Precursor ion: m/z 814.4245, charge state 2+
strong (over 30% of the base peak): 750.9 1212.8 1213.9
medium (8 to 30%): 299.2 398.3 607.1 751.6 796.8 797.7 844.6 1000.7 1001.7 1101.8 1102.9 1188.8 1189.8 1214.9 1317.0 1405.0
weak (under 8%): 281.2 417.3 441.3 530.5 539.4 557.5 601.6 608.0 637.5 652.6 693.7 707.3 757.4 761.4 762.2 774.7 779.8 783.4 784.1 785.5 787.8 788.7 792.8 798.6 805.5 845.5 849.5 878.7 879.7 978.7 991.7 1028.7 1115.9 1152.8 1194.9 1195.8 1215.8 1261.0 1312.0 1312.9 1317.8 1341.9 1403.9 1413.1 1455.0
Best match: NTTVPHEVLGTFGAGK, almost certain, 99%
Modifications: none | Chemical formula: C72H114N20O23 | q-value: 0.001 | Source protein: Small ribosomal subunit protein uS5 (rpsE, Q6MSP2) | Measured neutral mass: 1626.834 Da | Stretches of unproven order: N1-T2, G10-K16
Fragment assignments: 637.5 [y7], 750.9 [y8], 849.5 [y9], 978.7 [y10], 1115.9 [y11], 1212.8 [y12], 607.1 [y12++], 1312.0 [y13], 1413.1 [y14], 707.3 [y14++], 878.7 [b8], 991.7 [b9], 1194.9 [y12-H2O], 299.2 [b3-H2O], 398.3 [b4-H2O], 751.6 [a7], 1213.9 [y12 isotope]

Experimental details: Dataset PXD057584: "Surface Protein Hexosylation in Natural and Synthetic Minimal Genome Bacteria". The study's record names Mycoplasmoides genitalium G37 and Mycoplasma mycoides subsp. capri str. GM12. Sample conditions: strain: JCVI-Syn3A; material: membrane-enriched cell fraction; genotype: synthetic minimal genome; medium: SP4 medium with 3 mg/mL maltose; time: stationary phase; extract: trypsin/Lys-C digest, C18 cleanup. Proteolysis: trypsin. MS/MS acquired on LTQ Orbitrap Velos Pro. Low-resolution MS/MS; allow 0.5 m/z on fragment masses.